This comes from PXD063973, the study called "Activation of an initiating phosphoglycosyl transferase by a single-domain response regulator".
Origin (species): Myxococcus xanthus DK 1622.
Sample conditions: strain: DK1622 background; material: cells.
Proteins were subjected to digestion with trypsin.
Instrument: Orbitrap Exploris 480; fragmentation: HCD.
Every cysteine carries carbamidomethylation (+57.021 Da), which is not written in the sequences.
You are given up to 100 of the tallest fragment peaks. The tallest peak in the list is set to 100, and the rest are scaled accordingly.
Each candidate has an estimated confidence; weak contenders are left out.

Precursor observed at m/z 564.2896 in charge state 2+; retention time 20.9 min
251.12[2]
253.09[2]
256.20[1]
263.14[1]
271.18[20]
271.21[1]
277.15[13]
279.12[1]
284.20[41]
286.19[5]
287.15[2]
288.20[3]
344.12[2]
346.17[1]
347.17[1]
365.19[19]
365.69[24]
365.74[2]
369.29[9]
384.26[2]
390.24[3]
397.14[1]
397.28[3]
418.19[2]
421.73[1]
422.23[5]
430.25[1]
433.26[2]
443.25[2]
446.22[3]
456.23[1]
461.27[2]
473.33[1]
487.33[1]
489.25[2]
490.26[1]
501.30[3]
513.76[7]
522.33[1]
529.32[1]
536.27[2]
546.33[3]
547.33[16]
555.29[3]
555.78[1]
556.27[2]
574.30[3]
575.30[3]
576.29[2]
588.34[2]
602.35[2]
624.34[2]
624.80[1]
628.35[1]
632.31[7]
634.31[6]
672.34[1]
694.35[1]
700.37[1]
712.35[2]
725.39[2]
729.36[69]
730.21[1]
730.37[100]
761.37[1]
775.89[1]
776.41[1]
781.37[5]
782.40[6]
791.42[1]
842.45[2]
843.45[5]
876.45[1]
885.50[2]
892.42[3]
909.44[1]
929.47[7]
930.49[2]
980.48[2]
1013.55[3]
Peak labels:
ion	m/z
y5	461.27
y6 +Y	624.34
y7 +T	725.39
y8 +G	782.40
y9 +F	929.47
y10^2+ +P	513.76
b3 +TPF	346.17
y9-H2O^2+	456.23
p-H2O^2+	555.29
p-NH3^2+	555.78
Top hit: TPFGTYGGSLK
Confidence: 90%
Could also be: none
PTMs: none; Chemical formula: C52H78N12O16; Precursor mass error: -1.1 ppm; Explained intensity: 7%; Backbone bonds with an ion: 6 of 10; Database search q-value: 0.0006; Precursor neutral mass: 1126.565 Da; Residues whose order the peaks leave open: G7-K11
Likely co-fragmented peptide: LGIIPGGGGTQR [z=2] - b3 284.20, b4 397.28, y7 632.31, y8 729.36, y9 842.45